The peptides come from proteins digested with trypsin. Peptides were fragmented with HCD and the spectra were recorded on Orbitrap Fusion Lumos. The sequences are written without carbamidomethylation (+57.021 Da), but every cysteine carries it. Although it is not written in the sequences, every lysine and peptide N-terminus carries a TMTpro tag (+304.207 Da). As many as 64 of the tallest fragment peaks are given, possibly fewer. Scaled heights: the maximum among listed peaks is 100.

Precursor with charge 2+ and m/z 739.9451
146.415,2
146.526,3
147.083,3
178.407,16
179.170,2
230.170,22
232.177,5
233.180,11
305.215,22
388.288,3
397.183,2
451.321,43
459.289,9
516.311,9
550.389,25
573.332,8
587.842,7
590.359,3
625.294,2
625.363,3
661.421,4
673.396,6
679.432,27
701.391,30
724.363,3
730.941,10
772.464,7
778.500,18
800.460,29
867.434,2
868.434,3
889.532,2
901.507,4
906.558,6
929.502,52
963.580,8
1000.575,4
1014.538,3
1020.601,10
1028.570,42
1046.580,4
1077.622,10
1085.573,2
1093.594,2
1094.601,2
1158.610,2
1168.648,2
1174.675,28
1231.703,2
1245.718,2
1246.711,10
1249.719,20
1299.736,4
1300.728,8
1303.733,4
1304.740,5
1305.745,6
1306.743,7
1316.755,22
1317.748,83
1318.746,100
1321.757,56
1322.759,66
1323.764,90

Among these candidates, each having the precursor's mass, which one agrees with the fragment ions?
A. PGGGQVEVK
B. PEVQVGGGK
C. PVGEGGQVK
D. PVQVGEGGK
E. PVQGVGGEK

The answer is A. Match counts for b and y ions: 15 for A, 3 for B, 5 for C, 3 for D and 3 for E.

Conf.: 99%
Interpreted peaks: 305.215 [cleaved tag], 451.321 [y1], 459.289 [b2], 516.311 [b3], 550.389 [y2], 573.332 [b4], 661.421 [y3-H2O], 673.396 [a5], 679.432 [y3], 701.391 [b5], 730.941 [parent-H2O²⁺], 772.464 [a6], 778.500 [y4], 800.460 [b6], 889.532 [y5-NH3], 901.507 [a7], 906.558 [y5], 929.502 [b7], 963.580 [y6], 1000.575 [a8], 1020.601 [y7], 1028.570 [b8], 1077.622 [y8]